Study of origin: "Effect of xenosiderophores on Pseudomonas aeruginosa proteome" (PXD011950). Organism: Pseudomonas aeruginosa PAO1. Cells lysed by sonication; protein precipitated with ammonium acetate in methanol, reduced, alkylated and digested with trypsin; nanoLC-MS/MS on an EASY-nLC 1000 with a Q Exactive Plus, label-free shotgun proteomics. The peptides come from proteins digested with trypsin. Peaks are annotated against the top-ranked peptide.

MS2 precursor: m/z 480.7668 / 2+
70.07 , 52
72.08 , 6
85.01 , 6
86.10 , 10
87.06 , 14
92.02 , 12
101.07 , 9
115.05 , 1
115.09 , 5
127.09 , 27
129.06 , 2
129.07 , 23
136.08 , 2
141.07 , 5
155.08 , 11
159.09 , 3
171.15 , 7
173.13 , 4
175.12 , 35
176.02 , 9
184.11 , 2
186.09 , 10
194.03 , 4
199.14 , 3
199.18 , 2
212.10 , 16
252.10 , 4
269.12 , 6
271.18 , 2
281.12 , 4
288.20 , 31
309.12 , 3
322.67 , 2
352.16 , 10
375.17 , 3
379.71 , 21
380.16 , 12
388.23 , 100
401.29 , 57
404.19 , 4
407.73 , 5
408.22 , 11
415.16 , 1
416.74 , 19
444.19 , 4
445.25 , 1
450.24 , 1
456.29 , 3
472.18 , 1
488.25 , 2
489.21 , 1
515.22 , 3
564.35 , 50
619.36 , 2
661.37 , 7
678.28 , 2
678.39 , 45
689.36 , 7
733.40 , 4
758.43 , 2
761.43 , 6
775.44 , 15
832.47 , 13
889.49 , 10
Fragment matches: 70.07: Imm-P; 86.10: Imm-L/I; 87.06: Imm-N; 101.07: a2; 115.05: internal GG; 127.09: internal GP-28; 129.07: b2; 136.08: Imm-Y; 155.08: internal GP; 175.12: y1; 184.11: internal PN-28; 186.09: b3; 212.10: internal PN; 269.12: internal GPN; 271.18: y2-17; 288.20: y2; 375.17: internal PNY; 379.71: y6-17^2+; 380.16: b5-17; 388.23: y6^2+; 401.29: y3; 408.22: y7-17^2+; 416.74: y7^2+; 445.25: y8^2+; 488.25: internal PNYL; 564.35: y4; 661.37: y5-17; 678.39: y5; 775.44: y6; 832.47: y7; 889.49: y8
Peptide call: AGGPNYLLR
Certainty: 99%
Modifications: none
Chemical formula: C43H69N13O12
Error: +0.2 ppm
Intensity explained: 82%
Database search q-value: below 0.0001
From protein: Bifunctional protein PutA (putA, Q9I5F6)
Observed mass: 959.519 Da